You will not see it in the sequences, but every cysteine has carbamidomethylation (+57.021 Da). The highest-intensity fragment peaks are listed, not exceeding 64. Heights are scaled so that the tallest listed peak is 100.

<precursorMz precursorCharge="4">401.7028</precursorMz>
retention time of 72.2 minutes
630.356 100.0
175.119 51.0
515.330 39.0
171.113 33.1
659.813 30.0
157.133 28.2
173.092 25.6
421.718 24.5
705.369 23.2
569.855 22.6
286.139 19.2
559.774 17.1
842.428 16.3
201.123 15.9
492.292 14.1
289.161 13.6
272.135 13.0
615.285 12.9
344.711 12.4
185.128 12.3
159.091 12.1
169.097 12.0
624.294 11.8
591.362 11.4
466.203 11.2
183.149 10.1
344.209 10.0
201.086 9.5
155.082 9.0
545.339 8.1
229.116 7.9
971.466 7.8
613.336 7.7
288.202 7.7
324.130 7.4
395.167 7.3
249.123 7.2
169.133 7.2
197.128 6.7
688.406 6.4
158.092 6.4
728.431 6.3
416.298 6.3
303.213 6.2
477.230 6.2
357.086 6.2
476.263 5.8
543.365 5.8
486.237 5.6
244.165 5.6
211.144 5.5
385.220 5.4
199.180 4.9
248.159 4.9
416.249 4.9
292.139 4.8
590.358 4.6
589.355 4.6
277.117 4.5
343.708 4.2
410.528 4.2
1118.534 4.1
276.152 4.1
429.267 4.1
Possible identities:
1. TALAEFEHCELKR 99%
Theoretical neutral mass: 1602.7824 Da; Bond coverage: 11 of 12; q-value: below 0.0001; Protein match: Type-4 uracil-DNA glycosylase (udgA, Q5LX74); Organism: Ruegeria pomeroyi; Measured neutral mass: 1602.782 Da; Stretches of unproven order: T1-A2
Labelled peaks:
| m/z | ion |
|---|---|
| 155.082 | b2-H2O |
| 158.092 | y1-NH3 |
| 173.092 | b2 |
| 175.119 | y1 |
| 303.213 | y2 |
| 416.298 | y3 |
| 421.718 | y6^2 |
| 477.230 | b12^3 |
| 486.237 | y7^2 |
| 545.339 | y4 |
| 559.774 | y8^2 |
| 615.285 | y9-H2O^2 |
| 624.294 | y9^2 |
| 659.813 | y10^2 |
| 705.369 | y5 |
| 842.428 | y6 |
| 971.466 | y7 |
| 1118.534 | y8 |

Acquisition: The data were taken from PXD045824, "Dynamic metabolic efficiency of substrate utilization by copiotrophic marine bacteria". Species in the dataset: Alteromonas macleodii and Ruegeria pomeroyi DSS-3. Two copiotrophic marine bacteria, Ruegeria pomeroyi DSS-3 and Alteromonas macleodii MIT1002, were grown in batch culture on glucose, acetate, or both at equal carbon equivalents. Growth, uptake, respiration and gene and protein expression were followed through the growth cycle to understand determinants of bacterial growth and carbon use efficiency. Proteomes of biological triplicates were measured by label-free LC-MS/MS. Digest: trypsin. The measurements were made on Orbitrap Fusion.